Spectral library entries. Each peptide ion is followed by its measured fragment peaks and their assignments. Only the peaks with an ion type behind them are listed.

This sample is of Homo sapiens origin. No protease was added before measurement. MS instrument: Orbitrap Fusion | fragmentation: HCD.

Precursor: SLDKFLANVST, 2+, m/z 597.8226
86.096;269 immonium L/I,
87.055;125 immonium N,
102.055;62 y1-18,
120.065;345 y1,
120.081;153 immonium F,
173.128;617 a2,
186.087;100 internal AN,
186.124;75 internal NV-28,
187.108;77 internal VS,
189.087;416 y2-18,
201.123;282 b2,
207.098;758 y2,
214.119;98 internal NV,
233.165;66 internal FL-28,
244.129;154 internal DK,
261.160;79 internal FL,
285.156;74 internal ANV,
306.166;79 y3,
316.150;54 b3,
391.198;50 internal DKF,
420.209;113 y4,
444.245;92 b4,
445.243;119 b8^2,
491.246;144 y5,
494.777;391 b9^2,
504.282;60 internal LDKF,
529.286;96 b10-18^2,
538.293;636 b10^2,
573.304;175 b5-18,
588.817;181 precursor-18^2,
589.310;248 precursor-17^2,
591.314;185 b5,
704.397;416 b6,
775.435;451 b7,
872.451;197 b8-17,
889.477;722 b8,
971.520;113 b9-17,
988.545;999 b9,
994.518;182 y9,
1075.577;124 b10
Conf.: 99%

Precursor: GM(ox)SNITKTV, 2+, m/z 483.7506
84.080;555 immonium K-17,
86.096;361 immonium L/I,
118.086;441 y1,
141.065;283 b2-64,
201.123;250 y2-18,
205.064;778 b2,
219.133;654 y2,
347.229;290 y3,
425.209;495 b8^2,
448.276;609 y4,
474.743;999 precursor-18^2,
519.223;255 b5,
561.359;223 y5,
620.271;228 b6,
675.406;186 y6,
748.366;409 b7,
762.435;925 y7,
849.414;373 b8
Conf.: 99%

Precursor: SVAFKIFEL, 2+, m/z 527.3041
84.081;215 immonium K-17,
86.096;578 immonium L/I,
102.055;25 immonium E,
114.091;77 y1-18,
120.081;165 immonium F,
132.102;286 y1,
159.113;999 a2,
187.108;462 b2,
243.134;86 y2-18,
258.145;116 b3,
261.144;26 y2,
261.160;33 internal IF,
276.171;42 internal FK,
277.118;33 internal FE,
347.208;34 internal AFK,
389.256;27 internal FKI,
405.214;32 b4,
434.253;31 y7^2,
460.292;149 internal AFKI,
461.757;69 b8^2,
518.297;46 precursor-18^2,
646.391;46 b6,
649.392;71 y5,
793.460;63 b7,
796.459;156 y6,
849.486;29 y7-18,
867.496;691 y7,
922.501;187 b8
Conf.: 99%

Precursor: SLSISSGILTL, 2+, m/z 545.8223
86.096;999 immonium L/I,
132.102;360 y1,
173.129;599 a2,
201.124;317 b2,
215.139;153 y2-18,
233.150;489 y2,
258.145;37 internal SGI,
270.145;142 b3-18,
288.156;102 b3,
328.224;45 y3-18,
345.178;57 internal ISSG,
346.234;103 y3,
383.229;81 b4-18,
401.240;43 b4,
488.272;36 b5,
536.817;93 precursor-18^2,
603.374;49 y6,
614.314;54 b7-18,
672.395;43 y7-18,
690.402;118 y7,
727.398;84 b8-18,
745.408;92 b8,
840.479;63 b9-18,
858.492;117 b9,
872.508;60 y9-18,
890.515;84 y9,
941.529;72 b10-18,
959.540;58 b10
Conf.: 99%